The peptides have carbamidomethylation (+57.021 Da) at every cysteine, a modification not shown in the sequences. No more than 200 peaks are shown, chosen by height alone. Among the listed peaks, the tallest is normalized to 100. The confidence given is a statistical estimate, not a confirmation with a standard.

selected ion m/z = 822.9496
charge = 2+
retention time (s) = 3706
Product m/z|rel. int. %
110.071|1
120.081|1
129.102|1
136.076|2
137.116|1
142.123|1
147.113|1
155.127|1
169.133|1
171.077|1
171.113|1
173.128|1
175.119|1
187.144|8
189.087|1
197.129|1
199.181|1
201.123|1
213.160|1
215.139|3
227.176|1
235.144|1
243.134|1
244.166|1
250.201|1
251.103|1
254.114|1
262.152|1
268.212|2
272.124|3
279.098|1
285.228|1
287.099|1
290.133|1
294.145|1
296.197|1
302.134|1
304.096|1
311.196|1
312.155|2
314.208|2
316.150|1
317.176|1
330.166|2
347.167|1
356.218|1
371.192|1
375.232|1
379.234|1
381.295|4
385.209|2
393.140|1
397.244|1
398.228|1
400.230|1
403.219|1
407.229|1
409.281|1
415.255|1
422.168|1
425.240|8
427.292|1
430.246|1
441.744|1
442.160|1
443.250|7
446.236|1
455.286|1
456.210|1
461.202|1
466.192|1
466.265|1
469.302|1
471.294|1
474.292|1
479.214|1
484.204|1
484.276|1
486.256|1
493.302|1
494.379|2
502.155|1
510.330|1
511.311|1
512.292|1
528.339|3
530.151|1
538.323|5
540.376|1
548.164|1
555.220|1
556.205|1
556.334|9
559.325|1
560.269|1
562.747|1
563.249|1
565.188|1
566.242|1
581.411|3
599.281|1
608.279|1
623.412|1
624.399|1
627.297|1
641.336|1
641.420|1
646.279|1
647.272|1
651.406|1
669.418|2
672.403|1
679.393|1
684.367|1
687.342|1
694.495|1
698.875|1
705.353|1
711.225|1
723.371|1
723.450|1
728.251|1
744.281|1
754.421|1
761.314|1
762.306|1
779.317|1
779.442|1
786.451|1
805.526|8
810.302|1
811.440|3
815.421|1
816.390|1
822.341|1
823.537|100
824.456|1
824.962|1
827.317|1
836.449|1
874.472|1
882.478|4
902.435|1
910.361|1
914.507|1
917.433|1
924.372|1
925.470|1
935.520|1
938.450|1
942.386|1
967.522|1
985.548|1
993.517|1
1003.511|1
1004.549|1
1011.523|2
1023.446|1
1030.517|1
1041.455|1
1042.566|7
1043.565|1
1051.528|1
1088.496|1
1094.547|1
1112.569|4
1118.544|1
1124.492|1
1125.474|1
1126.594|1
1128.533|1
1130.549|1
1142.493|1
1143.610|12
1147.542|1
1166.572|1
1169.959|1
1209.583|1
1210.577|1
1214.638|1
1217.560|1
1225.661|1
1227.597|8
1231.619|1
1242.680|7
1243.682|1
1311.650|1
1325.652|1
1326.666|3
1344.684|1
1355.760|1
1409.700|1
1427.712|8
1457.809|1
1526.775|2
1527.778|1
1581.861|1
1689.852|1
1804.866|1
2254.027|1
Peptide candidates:
1) STTIVTGAQNLLVGDR (confident)
PTMs: none | Mass error: +0.2 ppm | Share of listed intensity explained: 15% | Bonds covered: 15 of 15 | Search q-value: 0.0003 | Measured neutral mass: 1643.885 Da | Order not shown by the fragments: none
Peak annotations: y(11) = 1143.610; y(12) = 1242.680; y(10) = 1042.566; b(3)-H2O = 272.124; b(4)-H2O = 385.209; TIV internal = 314.208; y(8) = 914.507; y(1) = 175.119; y(3) = 347.167; TTIV internal = 415.255; y(9) = 985.548; b(4) = 403.219; y(4) = 446.236; b(3) = 290.133; y(7) = 786.451; TIV-H2O internal = 296.197; y(5) = 559.325; b(14) = 1355.760; b(5)-H2O = 484.276; y(6) = 672.403; y(12) isotope = 1243.682; y(11)-NH3 = 1126.594; b(2)-H2O = 171.077; b(2) = 189.087; y(12)-NH3 = 1225.661; y(15)++ = 779.442; y(10) isotope = 1043.565

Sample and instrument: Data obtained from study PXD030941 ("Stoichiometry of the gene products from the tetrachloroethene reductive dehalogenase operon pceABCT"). Proteolysis: trypsin. The instrument in this experiment was Orbitrap Exploris 480.